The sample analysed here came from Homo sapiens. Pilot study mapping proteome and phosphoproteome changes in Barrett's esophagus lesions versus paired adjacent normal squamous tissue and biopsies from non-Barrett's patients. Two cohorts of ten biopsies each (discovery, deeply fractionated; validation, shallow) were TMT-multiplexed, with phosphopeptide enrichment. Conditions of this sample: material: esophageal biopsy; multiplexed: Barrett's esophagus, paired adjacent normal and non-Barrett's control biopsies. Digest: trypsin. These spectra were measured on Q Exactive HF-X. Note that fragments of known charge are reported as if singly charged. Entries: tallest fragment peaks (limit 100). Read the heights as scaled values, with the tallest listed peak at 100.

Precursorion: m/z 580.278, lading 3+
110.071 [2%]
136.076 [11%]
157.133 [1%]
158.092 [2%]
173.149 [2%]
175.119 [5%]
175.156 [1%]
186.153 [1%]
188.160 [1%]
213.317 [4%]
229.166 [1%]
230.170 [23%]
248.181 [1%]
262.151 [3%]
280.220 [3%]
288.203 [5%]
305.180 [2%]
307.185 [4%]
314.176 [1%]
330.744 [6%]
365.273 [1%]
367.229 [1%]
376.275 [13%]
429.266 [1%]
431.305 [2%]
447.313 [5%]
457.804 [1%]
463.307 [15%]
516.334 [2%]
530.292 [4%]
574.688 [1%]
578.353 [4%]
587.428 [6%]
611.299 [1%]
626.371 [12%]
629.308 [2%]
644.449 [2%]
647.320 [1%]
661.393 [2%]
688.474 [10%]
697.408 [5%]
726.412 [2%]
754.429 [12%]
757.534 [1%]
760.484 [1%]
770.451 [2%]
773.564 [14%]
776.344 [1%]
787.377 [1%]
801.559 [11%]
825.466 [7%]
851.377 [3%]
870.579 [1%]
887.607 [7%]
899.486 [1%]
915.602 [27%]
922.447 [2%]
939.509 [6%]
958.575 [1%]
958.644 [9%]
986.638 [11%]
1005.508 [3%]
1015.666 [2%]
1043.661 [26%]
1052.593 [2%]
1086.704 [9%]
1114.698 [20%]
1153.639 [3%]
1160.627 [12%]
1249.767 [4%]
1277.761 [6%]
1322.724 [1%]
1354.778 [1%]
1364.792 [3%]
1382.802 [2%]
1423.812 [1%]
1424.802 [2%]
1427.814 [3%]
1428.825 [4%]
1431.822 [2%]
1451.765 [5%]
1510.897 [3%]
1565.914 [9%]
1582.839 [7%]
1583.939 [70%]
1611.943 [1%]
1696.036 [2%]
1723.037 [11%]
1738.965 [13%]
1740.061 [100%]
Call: (+229.16)-DNSTM(+15.99)GYM(+15.99)MAK(+229.16)
Match confidence: 0.90
Molecular formula: C66[13C]8H121N15[15N]2O24S3
Calculated monoisotopic mass: 1737.8142 Da
Share of listed intensity explained: 11%
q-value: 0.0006
Measured neutral mass: 1737.812 Da
Stretches of unproven order: D1-T4, M5-G6, Y7-M8
Fragment ions: 136.08 imm. Y; 230.17 cleaved tag; 376.28 y1; 447.31 y2; 578.35 y3; 629.31 b4-H2O; 647.32 b4; 661.39 y4-CH4SO; 776.34 b5-H2O; 787.38 b6-CH4SO; 851.38 b6